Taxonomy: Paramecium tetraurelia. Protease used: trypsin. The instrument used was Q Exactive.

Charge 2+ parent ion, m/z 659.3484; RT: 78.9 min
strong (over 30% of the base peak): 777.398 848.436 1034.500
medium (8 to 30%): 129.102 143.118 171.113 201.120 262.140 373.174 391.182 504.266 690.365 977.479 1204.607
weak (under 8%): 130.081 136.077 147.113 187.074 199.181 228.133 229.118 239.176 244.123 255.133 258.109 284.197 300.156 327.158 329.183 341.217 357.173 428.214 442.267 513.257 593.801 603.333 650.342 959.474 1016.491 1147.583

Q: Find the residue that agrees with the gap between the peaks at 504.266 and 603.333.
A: Taking the difference yields 99.067, in agreement with valine (V), residue mass 99.068.

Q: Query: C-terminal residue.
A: Lysine (K).

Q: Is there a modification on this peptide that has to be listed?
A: None.

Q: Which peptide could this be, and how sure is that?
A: LGIGEASSVLEDK
Certainty: 0.99
Also possible: none close

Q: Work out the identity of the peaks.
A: y(1) at 147.113; y(2) at 262.140; y(3) at 391.182; y(4) at 504.266; y(5) at 603.333; y(6) at 690.365; y(7) at 777.398; y(8) at 848.436; y(9) at 977.479; y(10) at 1034.500; y(11) at 1147.583; y(12) at 1204.607; b(2) at 171.113; b(3) at 284.197; b(4) at 341.217; y(1)-H2O at 129.102; y(3)-H2O at 373.174; y(9)-H2O at 959.474; y(10)-H2O at 1016.491; y(12)-H2O^2+ at 593.801; a(2) at 143.118; precursor-H2O^2+ at 650.342; int GIG at 228.133; int GEA at 258.109; int IGE at 300.156

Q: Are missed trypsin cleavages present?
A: No, none.

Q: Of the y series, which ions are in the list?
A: y1, y2, y3, y4, y5, y6, y7, y8, y9, y10, y11 and y12.

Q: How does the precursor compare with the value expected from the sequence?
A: The theoretical value, m/z 659.3485, yields a relative error of -0.1 ppm.

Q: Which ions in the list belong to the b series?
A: b2, b3 and b4.